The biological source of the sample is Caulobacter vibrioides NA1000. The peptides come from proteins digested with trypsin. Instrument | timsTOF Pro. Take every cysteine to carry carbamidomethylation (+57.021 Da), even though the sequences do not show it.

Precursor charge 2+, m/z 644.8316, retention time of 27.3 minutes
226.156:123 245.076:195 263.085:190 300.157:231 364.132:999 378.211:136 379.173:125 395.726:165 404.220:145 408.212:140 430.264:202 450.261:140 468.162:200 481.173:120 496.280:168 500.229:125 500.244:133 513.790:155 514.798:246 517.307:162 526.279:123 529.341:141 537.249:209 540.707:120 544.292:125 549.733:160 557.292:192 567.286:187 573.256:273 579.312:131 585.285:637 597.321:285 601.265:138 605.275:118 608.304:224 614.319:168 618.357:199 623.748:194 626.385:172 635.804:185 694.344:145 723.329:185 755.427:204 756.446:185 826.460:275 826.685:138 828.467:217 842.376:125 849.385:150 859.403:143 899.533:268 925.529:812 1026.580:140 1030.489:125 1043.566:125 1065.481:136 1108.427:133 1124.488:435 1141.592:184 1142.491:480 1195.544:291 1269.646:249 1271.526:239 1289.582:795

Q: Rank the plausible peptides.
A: KISTPVEAVTDE, probability 99%

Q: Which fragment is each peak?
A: 263.085 y2, 364.132 y3, 859.403 y8, 430.264 b4, 626.385 b6, 755.427 b7, 378.211 b7++, 826.460 b8, 925.529 b9, 1026.580 b10, 513.790 b10++, 1141.592 b11, 245.076 y2-H2O, 597.321 internal-PVEAVT